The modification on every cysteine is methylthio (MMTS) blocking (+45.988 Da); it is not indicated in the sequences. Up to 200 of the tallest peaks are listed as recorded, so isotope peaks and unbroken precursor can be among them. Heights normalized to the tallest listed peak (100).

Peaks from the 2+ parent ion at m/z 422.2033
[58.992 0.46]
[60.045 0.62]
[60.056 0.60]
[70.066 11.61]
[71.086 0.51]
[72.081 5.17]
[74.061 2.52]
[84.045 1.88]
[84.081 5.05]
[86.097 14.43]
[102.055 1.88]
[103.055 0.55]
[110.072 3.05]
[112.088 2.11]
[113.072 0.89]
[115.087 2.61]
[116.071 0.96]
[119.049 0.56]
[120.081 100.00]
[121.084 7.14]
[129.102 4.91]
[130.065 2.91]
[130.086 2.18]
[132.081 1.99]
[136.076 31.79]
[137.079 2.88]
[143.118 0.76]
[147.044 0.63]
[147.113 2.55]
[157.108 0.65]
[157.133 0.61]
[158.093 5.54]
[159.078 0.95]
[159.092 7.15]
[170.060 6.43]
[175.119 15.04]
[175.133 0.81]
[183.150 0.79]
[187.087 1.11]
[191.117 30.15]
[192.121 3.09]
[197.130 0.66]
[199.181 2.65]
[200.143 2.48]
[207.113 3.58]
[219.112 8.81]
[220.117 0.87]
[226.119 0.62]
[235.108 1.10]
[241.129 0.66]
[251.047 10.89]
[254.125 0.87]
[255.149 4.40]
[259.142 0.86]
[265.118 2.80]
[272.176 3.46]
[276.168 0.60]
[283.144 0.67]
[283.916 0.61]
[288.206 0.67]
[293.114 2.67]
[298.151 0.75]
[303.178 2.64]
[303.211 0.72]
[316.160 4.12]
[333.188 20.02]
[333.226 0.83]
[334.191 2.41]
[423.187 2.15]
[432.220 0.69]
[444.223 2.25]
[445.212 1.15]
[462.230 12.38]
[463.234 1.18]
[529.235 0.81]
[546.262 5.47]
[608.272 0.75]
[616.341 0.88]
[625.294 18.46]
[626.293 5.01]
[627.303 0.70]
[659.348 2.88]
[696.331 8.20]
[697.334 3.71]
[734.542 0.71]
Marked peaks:
175.119 → y1+
276.168 → y2+
333.188 → y3+
462.230 → y4+
625.294 → y5+
696.331 → y6+
219.112 → b2+
157.108 → y1-H2O+
158.093 → y1-NH3+
259.142 → y2-NH3+
316.160 → y3-NH3+
444.223 → y4-H2O+
608.272 → y5-NH3+
191.117 → a2+
207.113 → internal-AY-CO
235.108 → internal-AY
265.118 → internal-YE-CO
293.114 → internal-YE
74.061 → imm T
84.045 → imm E-H2O
102.055 → imm E
112.088 → imm R-NH3
120.081 → imm F
136.076 → imm Y
121.084 → imm F M+1
137.079 → imm Y M+1
192.121 → a2+ M+1
220.117 → b2+ M+1
334.191 → y3+ M+1
463.234 → y4+ M+1
626.293 → y5+ M+1
697.334 → y6+ M+1
Peptide: FAYEGTR (confidence 0.99)
Modifications: none; Calculated mass: 842.3923 Da; Share of listed intensity explained: 70%; Cleavages seen: 6 of 6; Protein's organism: Homo sapiens; Termini: one end was not made by the enzyme

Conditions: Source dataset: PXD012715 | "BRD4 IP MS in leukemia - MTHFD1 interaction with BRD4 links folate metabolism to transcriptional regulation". Taxonomy: Homo sapiens. The sample: strain: MV4-11; material: nuclear extract of leukemia cells; treatment: anti-BRD4 pull-down; extract: BRD4 immunopurification, on-bead digest. The protease here was trypsin. Peptides were fragmented with HCD and the spectra were recorded on Q Exactive.